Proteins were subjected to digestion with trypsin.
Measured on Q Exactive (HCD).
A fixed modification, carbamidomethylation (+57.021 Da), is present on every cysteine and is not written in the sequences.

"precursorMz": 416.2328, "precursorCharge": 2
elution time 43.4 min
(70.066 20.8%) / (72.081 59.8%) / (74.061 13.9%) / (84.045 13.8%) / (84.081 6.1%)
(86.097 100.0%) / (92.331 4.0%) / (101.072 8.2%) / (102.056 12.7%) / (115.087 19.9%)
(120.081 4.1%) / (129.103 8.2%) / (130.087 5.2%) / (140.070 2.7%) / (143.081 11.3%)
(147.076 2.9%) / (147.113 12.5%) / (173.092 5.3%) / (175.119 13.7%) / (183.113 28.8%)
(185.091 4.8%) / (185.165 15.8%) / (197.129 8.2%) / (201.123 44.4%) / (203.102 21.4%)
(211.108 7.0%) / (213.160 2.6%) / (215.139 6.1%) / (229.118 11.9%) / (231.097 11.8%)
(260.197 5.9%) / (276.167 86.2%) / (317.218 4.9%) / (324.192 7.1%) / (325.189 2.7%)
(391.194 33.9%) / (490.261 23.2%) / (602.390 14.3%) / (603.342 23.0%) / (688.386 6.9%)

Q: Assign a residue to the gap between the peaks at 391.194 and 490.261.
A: It works out to 99.067, which fits valine (V) (residue mass 99.068).

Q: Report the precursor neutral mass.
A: With 1.00728 as the proton mass, (m/z − 1.00728) × 2 = 830.451 Da.

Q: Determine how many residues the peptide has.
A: Peptide length = 7 residues.

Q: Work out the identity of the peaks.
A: 175.119 = y(1) | 276.167 = y(2) | 391.194 = y(3) | 490.261 = y(4) | 603.342 = y(5) | 229.118 = b(2) | 211.108 = b(2)-H2O | 324.192 = b(3)-H2O | 102.056 = a(1) | 201.123 = a(2) | 185.165 = int VL-CO | 213.160 = int VL | 72.081 = immonium V | 74.061 = immonium T | 84.045 = immonium E-H2O | 86.097 = immonium L/I

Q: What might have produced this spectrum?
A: EVLVDTR
Estimated probability: 0.99

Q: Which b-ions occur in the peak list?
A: b2.

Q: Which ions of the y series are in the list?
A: y1, y2, y3, y4 and y5.